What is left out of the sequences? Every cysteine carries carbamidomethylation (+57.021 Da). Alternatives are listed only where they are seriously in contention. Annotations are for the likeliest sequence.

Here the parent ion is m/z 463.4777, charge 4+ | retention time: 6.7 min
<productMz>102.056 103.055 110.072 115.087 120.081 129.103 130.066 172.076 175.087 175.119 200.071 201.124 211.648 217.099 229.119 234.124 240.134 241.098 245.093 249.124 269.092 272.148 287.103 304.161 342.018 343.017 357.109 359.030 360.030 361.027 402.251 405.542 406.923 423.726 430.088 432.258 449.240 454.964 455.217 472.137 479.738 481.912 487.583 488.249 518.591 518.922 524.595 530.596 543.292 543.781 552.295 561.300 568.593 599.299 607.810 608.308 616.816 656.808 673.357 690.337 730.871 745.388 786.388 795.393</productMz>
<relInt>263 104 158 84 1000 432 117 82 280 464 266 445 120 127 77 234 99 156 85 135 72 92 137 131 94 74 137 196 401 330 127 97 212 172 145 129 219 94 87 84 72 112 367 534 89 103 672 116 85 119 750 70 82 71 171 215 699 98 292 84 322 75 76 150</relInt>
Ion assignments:
175.12: y1
304.16: y2
432.26: y3
561.30: y4
690.34: y5
423.73: y6++
488.25: y7++
552.30: y8++
616.82: y9++
673.36: y10++
449.24: y10+++
730.87: y11++
487.58: y11+++
795.39: y12++
530.60: y12+++
543.29: y4-H2O
272.15: y4-H2O++
479.74: y7-NH3++
543.78: y8-NH3++
607.81: y9-H2O++
608.31: y9-NH3++
786.39: y12-H2O++
245.09: b2-NH3
234.12: a2
201.12: DL-CO internal
229.12: DL internal
102.06: imm(E)
120.08: imm(F)
Peptide candidates:
1. NFEDLEKEREEKER (0.99)
Molecular formula: C77H123N23O30 | Precursor error: +0.6 ppm | Matched intensity: 56% | Source protein: Nexilin (NEXN, Q0ZGT2) | Position in protein: 188-201 | Taxon: Homo sapiens | Observed mass: 1849.882 Da

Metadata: The sample analysed here came from Homo sapiens. Experimental condition: strain: HUVEC (primary human umbilical vein endothelial cells); material: endothelial cells; treatment: interleukin 1-beta; extract: nuclear protein fraction; method: label-free DDA, Q Exactive. The digesting enzyme was trypsin. Fragmentation technique: HCD.